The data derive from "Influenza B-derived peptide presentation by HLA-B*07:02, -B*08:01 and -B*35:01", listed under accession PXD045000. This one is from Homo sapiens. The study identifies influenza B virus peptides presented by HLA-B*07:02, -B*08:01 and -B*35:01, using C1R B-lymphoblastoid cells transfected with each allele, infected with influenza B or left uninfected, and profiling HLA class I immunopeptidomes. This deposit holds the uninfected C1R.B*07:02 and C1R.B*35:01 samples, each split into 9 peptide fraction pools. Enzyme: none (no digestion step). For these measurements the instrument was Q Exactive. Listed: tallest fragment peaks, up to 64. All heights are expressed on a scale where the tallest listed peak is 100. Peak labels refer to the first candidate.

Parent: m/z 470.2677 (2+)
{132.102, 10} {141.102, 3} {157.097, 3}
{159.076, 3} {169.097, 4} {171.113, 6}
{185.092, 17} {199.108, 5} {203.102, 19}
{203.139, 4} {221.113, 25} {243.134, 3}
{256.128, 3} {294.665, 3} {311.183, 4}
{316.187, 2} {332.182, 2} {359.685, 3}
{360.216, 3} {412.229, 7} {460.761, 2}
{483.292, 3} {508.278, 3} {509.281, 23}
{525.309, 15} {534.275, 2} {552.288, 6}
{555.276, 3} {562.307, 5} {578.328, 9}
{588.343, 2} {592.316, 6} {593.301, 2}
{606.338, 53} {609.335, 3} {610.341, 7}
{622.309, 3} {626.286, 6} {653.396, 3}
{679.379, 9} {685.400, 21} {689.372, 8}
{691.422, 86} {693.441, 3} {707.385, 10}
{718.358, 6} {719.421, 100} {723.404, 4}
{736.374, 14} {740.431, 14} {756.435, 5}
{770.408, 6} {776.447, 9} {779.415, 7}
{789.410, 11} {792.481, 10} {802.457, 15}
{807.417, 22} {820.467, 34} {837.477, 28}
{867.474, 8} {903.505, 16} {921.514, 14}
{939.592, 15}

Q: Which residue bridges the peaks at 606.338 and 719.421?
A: Spacing 113.083 -> leucine or isoleucine (L/I), residue mass 113.084.

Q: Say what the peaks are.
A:
| m/z | ion |
|---|---|
| 221.11 | y2 |
| 311.18 | b3 |
| 412.23 | b4 |
| 509.28 | b5 |
| 606.34 | b6 |
| 719.42 | b7 |
| 360.22 | b7 2+ |
| 820.47 | b8 |
| 203.10 | y2-H2O |
| 316.19 | y3-H2O |
| 294.67 | b6-H2O 2+ |
| 802.46 | b8-H2O |
| 691.42 | a7 |

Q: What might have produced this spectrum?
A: GPRTPPITT (0.99)